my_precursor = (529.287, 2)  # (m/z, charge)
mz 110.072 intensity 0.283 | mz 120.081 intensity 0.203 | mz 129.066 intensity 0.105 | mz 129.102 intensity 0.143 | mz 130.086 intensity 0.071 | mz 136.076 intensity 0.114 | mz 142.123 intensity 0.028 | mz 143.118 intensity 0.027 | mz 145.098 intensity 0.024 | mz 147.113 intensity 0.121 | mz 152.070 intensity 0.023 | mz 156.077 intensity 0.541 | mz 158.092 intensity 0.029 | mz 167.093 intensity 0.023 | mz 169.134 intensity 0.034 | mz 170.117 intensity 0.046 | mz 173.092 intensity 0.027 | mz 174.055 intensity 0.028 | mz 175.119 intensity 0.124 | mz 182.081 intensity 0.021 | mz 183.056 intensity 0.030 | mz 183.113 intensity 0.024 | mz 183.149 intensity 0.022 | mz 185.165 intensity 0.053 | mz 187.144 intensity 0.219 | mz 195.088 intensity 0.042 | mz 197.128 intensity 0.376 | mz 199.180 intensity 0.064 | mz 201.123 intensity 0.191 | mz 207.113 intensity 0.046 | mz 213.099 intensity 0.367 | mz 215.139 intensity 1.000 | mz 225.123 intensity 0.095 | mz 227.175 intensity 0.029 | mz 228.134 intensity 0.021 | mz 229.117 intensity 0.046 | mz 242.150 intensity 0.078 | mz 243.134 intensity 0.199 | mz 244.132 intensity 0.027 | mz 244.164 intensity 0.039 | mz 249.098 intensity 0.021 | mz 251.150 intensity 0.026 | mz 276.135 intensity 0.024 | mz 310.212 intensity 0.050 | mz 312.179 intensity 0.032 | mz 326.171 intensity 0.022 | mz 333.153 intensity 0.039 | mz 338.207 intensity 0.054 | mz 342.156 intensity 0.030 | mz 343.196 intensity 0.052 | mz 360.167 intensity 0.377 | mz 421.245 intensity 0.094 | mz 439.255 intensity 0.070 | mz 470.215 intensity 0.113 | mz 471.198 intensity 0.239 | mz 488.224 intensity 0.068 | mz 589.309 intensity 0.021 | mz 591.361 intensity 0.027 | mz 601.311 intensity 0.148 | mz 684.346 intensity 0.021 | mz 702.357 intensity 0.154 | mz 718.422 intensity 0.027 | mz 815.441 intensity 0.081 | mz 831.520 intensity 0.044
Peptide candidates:
1. EILTLQFGH [99%]
Cleavages seen: 7 of 8
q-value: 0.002
Observed mass: 1056.559 Da
Cleavage: one end was not made by the enzyme
Explained peaks: immonium H (110.07), immonium F (120.08), y1+ (156.08), y2-H2O+ (195.09), internal IL-CO (199.18), y2+ (213.10), a2+ (215.14), b2-H2O+ (225.12), internal IL (227.18), internal LQ (242.15), b2+ (243.13), internal QF (276.14), internal QFG (333.15), b3-H2O+ (338.21), y3-H2O+ (342.16), internal TLQ (343.20), y3+ (360.17), b4-H2O+ (439.26), y4-H2O+ (470.22), y4-NH3+ (471.20), y4+ (488.22), y5+ (601.31), y6-H2O+ (684.35), y6+ (702.36), y7+ (815.44)

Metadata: The study covers Spodoptera frugiperda and Trichoplusia ni. Experimental condition: strain: Sf21; material: cells; extract: tryptic peptides, high pH reversed-phase prefractionated; method: MaxQuant Andromeda peak list, HCD FTMS. The peptides result from digestion with trypsin. Fragments with a clear isotope pattern were recalculated as singly charged ions.